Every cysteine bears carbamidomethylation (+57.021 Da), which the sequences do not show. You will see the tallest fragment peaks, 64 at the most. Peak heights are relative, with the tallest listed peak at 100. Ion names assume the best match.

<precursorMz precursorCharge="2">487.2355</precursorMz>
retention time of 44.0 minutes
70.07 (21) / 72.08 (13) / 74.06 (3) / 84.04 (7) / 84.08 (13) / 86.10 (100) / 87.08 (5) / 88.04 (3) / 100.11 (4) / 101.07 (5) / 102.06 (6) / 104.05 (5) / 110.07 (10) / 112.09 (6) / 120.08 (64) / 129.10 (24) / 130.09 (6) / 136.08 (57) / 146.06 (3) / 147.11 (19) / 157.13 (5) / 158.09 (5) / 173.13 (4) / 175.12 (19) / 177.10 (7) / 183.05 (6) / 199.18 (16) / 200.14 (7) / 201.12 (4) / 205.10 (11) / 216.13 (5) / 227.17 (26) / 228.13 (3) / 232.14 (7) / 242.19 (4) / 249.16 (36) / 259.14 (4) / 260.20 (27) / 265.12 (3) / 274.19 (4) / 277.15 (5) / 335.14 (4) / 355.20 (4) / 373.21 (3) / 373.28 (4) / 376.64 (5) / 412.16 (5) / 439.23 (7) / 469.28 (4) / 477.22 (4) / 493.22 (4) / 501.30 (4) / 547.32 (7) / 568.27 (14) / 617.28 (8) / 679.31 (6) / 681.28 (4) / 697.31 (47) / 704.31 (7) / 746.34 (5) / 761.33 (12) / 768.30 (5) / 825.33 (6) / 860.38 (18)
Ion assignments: 175.12 y1, 439.23 y3, 568.27 y4, 697.31 y5, 860.38 y6, 277.15 b2, 158.09 y1-NH3, 679.31 y5-H2O, 249.16 a2, 265.12 int(YT), 74.06 immonium T, 84.04 immonium E-H2O, 86.10 immonium L/I, 102.06 immonium E, 112.09 immonium R-NH3, 136.08 immonium Y
Proposed peptide: LYEEYTR
Estimated confidence: near certain
Also possible: none close
Modified residues: none; Elemental formula: C44H64N10O15; Error: +1.2 ppm; Share of listed intensity explained: 44%; Bonds covered: 5 of 6; Measured neutral mass: 972.456 Da

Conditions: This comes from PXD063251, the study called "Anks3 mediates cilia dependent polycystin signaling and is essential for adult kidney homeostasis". Species: Mus musculus. The study asks how Anks3 mediates cilia-dependent polycystin signaling in the kidney. Anks3 was immunoprecipitated from primary kidney cell cultures of an inducible Pkd1 conditional mouse line, with (Pkd1 knockout) or without (wild type) in vitro doxycycline induction, three mice each. The Anks3 interactors and phosphorylation changes were compared by label-free proteomics. The sample: strain: Pkd1 flox/flox; Pax8rtTA; TetOCre; material: primary kidney cell culture; extract: anti-Anks3 immunoprecipitate, 75 kDa gel band. Digest: trypsin. The peptides were measured on Q Exactive Plus.